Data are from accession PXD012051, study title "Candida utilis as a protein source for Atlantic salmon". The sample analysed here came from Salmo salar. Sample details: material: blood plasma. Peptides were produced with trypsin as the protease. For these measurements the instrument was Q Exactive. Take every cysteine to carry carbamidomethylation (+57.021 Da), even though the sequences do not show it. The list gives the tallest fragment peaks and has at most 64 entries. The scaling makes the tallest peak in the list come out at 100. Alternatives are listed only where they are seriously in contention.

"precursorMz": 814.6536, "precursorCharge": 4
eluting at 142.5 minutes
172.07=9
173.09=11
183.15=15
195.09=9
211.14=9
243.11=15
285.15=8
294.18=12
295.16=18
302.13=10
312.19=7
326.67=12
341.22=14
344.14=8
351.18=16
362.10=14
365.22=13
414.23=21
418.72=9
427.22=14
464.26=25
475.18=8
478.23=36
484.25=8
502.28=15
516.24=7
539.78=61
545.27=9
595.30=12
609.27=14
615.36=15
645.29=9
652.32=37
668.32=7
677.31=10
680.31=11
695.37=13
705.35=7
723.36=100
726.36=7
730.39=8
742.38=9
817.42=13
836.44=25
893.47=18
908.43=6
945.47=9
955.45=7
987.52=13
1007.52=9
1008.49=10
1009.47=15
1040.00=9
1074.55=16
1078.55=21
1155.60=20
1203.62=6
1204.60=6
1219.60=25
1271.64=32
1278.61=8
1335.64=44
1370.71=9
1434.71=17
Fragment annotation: 294.18 [y2 +FK]; 365.22 [y3 +A]; 502.28 [y4 +H]; 615.36 [y5 +L]; 730.39 [y6 +D]; 817.42 [y7 +S]; 987.52 [y9 +GL]; 1074.55 [y10 +S]; 1278.61 [y12 +GM[Oxidation]]; 1335.64 [y13 +G]; 668.32 [y13 2+]; 1434.71 [y14 +V]; 1040.00 [y20 2+]; 195.09 [b2 +HG]; 351.18 [b4 +GV]; 464.26 [b5 +I]; 595.30 [b6 +M]; 652.32 [b7 +G]; 326.67 [b7 2+]; 723.36 [b8 +A]; 836.44 [b9 +I]; 418.72 [b9 2+]; 893.47 [b10 +G]; 1007.52 [b11 +N]; 1078.55 [b12 +A]; 539.78 [b12 2+]; 1271.64 [y13-CH4SO]; 1370.71 [y14-CH4SO]; 705.35 [b8-H2O]; 695.37 [a8]; 172.07 [internal-GN]; 243.11 [internal-GNA]; 285.15 [internal-IGN]; 341.22 [internal-AVGL]; 344.14 [internal-DDL]; 362.10 [internal-MDD]; 475.18 [internal-LMDD]
Peptide matches:
  HGGVIMGAIGNAVGLMDDLVGGM[Oxidation]SGLSDLHAFK: 99%
Calculated mass: 3254.5886 Da | Error: -1.0 ppm | Matched intensity: 67% | Backbone bonds with an ion: 22 of 32 | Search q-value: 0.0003 | Protein: Hemoglobin subunit alpha (hba, P11251) | Residues: 60-92 | Species: Salmo salar | Precursor neutral mass: 3254.585 Da
Probable second peptide in the scan: TAELDFPSFTIPLTDLAMPSM[Oxidation]K (3+, m/z 814.40): 173.09 [b2]; 478.23 [y4]; 609.27 [y5]; 677.31 [b6]; 680.31 [y6]; 908.43 [y8]; 1009.47 [y9]; 1219.60 [y11]